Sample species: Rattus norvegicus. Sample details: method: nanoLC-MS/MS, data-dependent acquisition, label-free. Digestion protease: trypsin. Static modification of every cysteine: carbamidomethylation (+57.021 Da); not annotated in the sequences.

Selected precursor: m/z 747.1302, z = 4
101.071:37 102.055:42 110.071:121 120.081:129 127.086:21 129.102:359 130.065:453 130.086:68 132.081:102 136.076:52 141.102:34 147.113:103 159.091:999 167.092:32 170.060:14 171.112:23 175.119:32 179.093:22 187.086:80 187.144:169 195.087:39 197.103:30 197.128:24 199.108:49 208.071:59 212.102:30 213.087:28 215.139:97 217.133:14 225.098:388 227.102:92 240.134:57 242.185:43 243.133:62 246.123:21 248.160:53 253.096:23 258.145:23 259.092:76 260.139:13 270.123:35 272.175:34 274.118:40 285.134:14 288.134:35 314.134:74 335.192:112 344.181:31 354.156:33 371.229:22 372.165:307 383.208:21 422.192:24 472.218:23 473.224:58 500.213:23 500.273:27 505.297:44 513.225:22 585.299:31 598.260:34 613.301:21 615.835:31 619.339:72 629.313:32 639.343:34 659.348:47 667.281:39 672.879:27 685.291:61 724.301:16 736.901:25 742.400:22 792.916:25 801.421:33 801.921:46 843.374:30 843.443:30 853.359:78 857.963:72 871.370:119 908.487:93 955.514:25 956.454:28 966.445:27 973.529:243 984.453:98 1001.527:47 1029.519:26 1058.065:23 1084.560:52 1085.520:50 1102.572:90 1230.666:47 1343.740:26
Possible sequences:
  SHFPESWLWTIEELKEPEKNGISTK - 99%
Modifications: none; Chemical formula: C137H205N33O42; Monoisotopic mass: 2984.4920 Da; Precursor error: -0.1 ppm; Explained intensity: 78%; Cleavages seen: 19 of 24; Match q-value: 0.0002; Species: Rattus norvegicus; Order not shown by the fragments: S1-H2, P4-E5, P17-K19, G21-I22
Ions assigned: 147.11 (y1) | 248.16 (y2) | 335.19 (y3) | 505.30 (y5) | 619.34 (y6) | 973.53 (y9) | 1102.57 (y10) | 1230.67 (y11) | 615.84 (y11++) | 1343.74 (y12) | 736.90 (y13++) | 801.42 (y14++) | 857.96 (y15++) | 908.49 (y16++) | 1001.53 (y17++) | 1058.07 (y18++) | 225.10 (b2) | 372.17 (b3) | 598.26 (b5) | 685.29 (b6) | 871.37 (b7) | 984.45 (b8) | 129.10 (y1-H2O) | 130.09 (y1-NH3) | 159.09 (y3-H2O++) | 955.51 (y9-H2O) | 1084.56 (y10-H2O) | 354.16 (b3-H2O) | 667.28 (b6-H2O) | 853.36 (b7-H2O) | 966.45 (b8-H2O) | 197.10 (a2) | 843.37 (a7) | 956.45 (a8) | 171.11 (int GI) | 187.14 (int TI-CO) | 197.13 (int TI-H2O) | 199.11 (int PE-CO) | 215.14 (int TI) | 227.10 (int PE) | 240.13 (int KE-H2O) | 242.19 (int LK) | 243.13 (int IE) | 246.12 (int SW-CO) | 258.15 (int KE) | 259.09 (int EE) | 260.14 (int WT-CO) | 270.12 (int WT-H2O) | 274.12 (int SW) | 285.13 (int HF) | 288.13 (int WT) | 314.13 (int PES) | 344.18 (int TIE) | 371.23 (int ELK) | 473.22 (int TIEE) | 500.21 (int PESW) | 500.27 (int EELK) | 639.34 (int PEKNGI) | 102.06 (Imm-E) | 110.07 (Imm-H) | 120.08 (Imm-F) | 801.92 (y14++ iso1)